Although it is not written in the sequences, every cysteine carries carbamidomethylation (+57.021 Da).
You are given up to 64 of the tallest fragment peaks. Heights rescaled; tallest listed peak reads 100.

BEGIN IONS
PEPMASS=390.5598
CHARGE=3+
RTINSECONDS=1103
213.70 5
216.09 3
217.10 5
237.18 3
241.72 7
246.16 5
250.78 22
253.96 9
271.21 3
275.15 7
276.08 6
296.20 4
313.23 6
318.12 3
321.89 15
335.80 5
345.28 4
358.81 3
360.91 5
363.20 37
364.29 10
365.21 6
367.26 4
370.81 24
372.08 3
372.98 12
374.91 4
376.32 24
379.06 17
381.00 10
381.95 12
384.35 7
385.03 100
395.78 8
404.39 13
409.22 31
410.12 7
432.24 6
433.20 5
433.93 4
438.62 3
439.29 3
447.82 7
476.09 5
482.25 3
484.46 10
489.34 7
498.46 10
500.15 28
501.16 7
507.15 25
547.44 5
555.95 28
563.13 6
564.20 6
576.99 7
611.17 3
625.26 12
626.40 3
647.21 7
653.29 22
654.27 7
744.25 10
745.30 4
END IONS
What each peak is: 363.20 y3 +STR | 500.15 y4 +H | 250.78 y4²⁺ | 647.21 y5 +F | 744.25 y6 +P | 372.98 y6²⁺ | 507.15 y8²⁺ +RL | 313.23 b2 +RR | 404.39 b6²⁺ | 409.22 b3-NH3 | 498.46 b8²⁺ or y8-H2O²⁺ | 364.29 y3 iso1 | 410.12 b3-NH3 iso1 | 501.16 y4 iso1 | 745.30 y6 iso1
Rank 1: RRLPFHSTR, probability 99%
Modifications: none | Chemical formula: C51H84N20O12 | Calculated mass: 1168.6578 Da | Bonds covered: 6 of 8 | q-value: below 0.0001 | Protein: Zinc chaperone YciC (yciC, P94400) | Measured neutral mass: 1168.658 Da

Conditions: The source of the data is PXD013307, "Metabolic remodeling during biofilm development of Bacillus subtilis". Species of origin: Bacillus subtilis subsp. subtilis NCIB 3610 = ATCC 6051 = DSM 10. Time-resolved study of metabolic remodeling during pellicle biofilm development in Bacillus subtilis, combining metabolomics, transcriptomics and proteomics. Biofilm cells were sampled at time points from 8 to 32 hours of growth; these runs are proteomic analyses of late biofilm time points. Sample conditions: strain: NCIB 3610; material: pellicle biofilm cells; time: 28 h. The sample was digested using trypsin. Spectra were acquired by HCD fragmentation. Fragment masses are of low resolution, good to about 0.5 m/z.